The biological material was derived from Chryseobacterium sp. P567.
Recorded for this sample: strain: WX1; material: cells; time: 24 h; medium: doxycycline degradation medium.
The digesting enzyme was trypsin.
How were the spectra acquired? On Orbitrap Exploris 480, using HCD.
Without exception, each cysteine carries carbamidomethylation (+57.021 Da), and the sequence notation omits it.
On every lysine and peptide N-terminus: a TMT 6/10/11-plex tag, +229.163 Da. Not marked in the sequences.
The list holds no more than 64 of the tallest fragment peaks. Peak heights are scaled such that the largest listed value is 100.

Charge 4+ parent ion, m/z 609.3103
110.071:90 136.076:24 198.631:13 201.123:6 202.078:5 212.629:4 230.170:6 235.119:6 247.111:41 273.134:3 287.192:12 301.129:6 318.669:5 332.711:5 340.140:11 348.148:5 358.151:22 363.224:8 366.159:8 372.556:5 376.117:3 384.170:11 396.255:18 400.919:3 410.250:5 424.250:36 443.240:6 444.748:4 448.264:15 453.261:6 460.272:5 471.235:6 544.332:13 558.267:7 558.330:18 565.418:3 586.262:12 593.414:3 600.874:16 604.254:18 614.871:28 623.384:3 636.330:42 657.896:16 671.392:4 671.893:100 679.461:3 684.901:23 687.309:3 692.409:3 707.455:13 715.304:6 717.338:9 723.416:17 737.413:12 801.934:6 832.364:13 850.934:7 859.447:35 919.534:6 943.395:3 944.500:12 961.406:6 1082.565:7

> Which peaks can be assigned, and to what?
b10^2+: 671.893
H immonium: 110.071
b4: 636.330
y2: 247.111
b2: 424.250
b13^2+: 859.447
b9^2+: 614.871
Y immonium: 136.076
internal-GYH: 358.151
a2: 396.255
b8^2+: 558.330
y5: 604.254
b10^3+: 448.264
y7: 832.364
b15^2+: 944.500
b1: 287.192
b11^2+: 737.413
y3: 384.170
y6: 717.338
y3-18: 366.159
b13-17^2+: 850.934
internal-LGYH: 471.235
y8: 961.406
b6^2+: 453.261
internal-HP: 235.119
b12^2+: 801.934
internal-YH: 301.129
intact tag: 230.170
b4^2+: 318.669
b8^3+: 372.556
b9^3+: 410.250
b6-17^2+: 444.748
b2^2+: 212.629
internal-PDLRPI: 692.409
y8-18: 943.395
internal-YH-28: 273.134
internal-MED: 376.117

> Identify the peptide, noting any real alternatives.
GHPDLRPILNMEDLGYHPM
Assignment confidence: very high, 99%

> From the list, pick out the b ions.
b1, b2, b4, b6, b8, b9, b10, b11, b12, b13 and b15.

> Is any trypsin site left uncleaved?
Missed cleavages: none.

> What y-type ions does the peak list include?
y2, y3, y5, y6, y7 and y8.